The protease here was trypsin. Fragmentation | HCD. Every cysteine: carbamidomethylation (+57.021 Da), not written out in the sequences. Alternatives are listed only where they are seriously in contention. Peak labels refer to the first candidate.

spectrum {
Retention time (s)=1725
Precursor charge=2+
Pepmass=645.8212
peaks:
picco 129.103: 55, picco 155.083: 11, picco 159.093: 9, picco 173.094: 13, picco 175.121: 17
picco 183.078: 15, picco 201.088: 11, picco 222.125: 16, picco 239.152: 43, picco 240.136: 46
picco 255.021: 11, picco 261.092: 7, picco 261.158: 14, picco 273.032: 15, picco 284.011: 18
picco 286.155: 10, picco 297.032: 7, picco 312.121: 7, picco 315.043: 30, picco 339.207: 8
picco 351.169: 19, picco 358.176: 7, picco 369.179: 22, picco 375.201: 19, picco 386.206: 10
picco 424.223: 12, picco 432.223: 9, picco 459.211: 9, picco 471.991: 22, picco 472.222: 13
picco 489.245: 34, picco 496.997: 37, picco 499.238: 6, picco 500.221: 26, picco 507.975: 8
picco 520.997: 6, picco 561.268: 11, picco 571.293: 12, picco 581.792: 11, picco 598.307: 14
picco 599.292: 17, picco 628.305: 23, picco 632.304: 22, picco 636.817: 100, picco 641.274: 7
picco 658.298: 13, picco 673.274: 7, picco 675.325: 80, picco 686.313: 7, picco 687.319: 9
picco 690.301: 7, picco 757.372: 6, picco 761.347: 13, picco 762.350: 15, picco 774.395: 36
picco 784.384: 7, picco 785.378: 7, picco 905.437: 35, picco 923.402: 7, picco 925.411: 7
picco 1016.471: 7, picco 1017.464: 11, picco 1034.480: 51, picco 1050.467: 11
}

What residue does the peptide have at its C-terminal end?
Lysine, K.

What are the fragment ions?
{"y2": 261.158, "y3": 375.201, "y4": 489.245, "y5": 675.325, "y6": 774.395, "y7": 905.437, "y8": 1034.480, "y9²⁺": 581.792, "b3": 386.206, "y1-H2O": 129.103, "y3-NH3": 358.176, "y4-NH3": 472.222, "y5-NH3": 658.298, "y6-NH3": 757.372, "y8-H2O": 1016.471, "b2-H2O": 239.152, "b2-NH3": 240.136, "b3-NH3": 369.179, "b4-H2O": 499.238, "b4-NH3": 500.221, "b5-H2O": 598.307, "b5-NH3": 599.292, "b6-H2O": 784.384, "b6-NH3": 785.378, "prec-H2O²⁺": 636.817, "internal EM": 261.092, "internal VW": 286.155, "imm W": 159.093}

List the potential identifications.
{"QKEMVWNNNK": "99%"}

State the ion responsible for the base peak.
The peak at m/z 636.817 is the ion prec-H2O²⁺, which here means the whole peptide after loss of water.

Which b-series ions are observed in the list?
b3.

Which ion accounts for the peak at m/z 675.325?
Identity of m/z 675.325: y5 - the last 5 residues (WNNNK), charge 1+.